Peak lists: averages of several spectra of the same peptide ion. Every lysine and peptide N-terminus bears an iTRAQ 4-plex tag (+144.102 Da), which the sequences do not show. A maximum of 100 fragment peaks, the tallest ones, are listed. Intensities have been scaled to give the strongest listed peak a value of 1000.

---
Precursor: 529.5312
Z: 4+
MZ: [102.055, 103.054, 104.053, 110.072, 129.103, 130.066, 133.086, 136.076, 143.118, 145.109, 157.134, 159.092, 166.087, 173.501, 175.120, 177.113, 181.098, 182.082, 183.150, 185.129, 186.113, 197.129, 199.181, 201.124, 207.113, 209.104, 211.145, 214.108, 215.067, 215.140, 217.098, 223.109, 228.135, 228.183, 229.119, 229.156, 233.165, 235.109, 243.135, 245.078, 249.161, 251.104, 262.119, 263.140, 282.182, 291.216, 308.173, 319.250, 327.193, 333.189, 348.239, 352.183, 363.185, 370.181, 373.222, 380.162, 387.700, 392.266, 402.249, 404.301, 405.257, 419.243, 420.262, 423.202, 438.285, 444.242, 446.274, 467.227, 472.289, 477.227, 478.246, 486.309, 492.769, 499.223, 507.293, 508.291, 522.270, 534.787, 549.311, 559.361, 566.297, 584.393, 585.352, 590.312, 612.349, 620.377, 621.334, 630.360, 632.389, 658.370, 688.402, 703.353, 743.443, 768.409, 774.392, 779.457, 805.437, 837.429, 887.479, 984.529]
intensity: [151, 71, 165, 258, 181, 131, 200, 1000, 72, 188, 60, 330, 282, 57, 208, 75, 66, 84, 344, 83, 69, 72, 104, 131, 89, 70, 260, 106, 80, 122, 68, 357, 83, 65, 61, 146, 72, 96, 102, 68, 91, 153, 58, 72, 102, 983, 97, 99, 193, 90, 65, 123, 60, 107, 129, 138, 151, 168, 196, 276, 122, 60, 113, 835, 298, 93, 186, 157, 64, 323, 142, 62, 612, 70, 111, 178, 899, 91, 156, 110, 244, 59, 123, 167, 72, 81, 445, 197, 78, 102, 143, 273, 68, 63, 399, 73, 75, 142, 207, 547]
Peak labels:
  102.055 Imm-E
  110.072 Imm-H
  136.076 Imm-Y
  145.109 intact tag
  175.120 y1
  282.182 PLA internal
  308.173 b1
  352.183 y5^2
  387.700 y6^2
  419.243 PLAH internal
  423.202 b2
  444.242 y7^2
  467.227 y3
  492.769 y8^2
  522.270 b3
  549.311 y9^2
  566.297 y4
  621.334 b4
  703.353 y5
  768.409 b5
  774.392 y6
  837.429 b6-18
  887.479 y7
  984.529 y8
Candidates: {"YDVVFSYLPLAHVYER": "99%"}
PTMs: only the fixed ones; Formula: C99[13C]3H147N22[15N]O26; Share of listed intensity explained: 42%; Residues the ladder does not order: S6-Y7, Y14-E15

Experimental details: The material is from Plasmodium falciparum. The fragmentation method was HCD.